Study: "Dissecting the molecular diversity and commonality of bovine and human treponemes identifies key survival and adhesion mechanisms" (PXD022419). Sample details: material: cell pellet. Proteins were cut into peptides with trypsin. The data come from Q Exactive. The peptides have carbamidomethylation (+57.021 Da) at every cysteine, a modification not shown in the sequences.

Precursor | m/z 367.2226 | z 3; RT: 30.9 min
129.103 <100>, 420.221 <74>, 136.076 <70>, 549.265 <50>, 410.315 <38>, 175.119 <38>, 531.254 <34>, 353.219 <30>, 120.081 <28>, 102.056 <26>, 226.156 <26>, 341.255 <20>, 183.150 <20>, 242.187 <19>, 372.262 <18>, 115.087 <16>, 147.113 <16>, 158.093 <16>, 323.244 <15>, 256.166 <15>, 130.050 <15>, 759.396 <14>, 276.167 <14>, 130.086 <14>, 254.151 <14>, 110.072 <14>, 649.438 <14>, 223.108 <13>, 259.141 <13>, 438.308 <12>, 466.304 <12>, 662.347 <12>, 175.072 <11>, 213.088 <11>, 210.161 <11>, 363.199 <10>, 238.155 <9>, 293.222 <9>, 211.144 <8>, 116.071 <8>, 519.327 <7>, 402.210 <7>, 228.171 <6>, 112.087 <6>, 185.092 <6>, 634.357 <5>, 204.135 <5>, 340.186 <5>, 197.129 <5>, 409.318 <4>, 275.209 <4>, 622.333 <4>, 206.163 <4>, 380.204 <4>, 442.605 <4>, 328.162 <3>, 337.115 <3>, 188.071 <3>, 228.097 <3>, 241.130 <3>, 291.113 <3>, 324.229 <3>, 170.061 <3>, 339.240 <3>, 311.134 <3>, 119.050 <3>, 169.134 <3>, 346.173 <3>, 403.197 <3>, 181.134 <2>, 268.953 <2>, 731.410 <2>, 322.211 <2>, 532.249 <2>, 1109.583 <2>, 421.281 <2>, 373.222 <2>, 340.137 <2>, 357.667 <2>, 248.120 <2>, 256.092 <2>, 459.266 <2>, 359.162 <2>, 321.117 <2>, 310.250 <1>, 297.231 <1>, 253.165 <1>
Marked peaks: imm(E) at 102.06, imm(R-NH3) at 112.09, y(1)-NH3 at 158.09, y(1) at 175.12, b(4)-NH3^2 at 211.14, b(2) at 242.19, y(2)-NH3 at 259.14, y(2) at 276.17, b(3)-H2O at 323.24, b(3)-NH3 at 324.23, int(PLE) at 340.19, b(3) at 341.26, y(3)-NH3 at 346.17, y(3) at 363.20, y(7)^2 at 380.20, y(4)-H2O at 402.21, y(4)-NH3 at 403.20, a(4) at 410.32, y(4) at 420.22, b(4)-NH3 at 421.28, b(4) at 438.31, y(5)-H2O at 531.25, y(5) at 549.27, y(6) at 662.35, y(7) at 759.40
Proposed sequence: LKVPLEGSTR
How sure: 99%
Modified residues: none; Elemental formula: C48H86N14O15; Theoretical neutral mass: 1098.6397 Da; Explained intensity: 42%; Source protein: Glutamate--tRNA ligase (gltX, A0A0B7GWK5); Position in protein: 155-164; Residues whose order the peaks leave open: L1-K2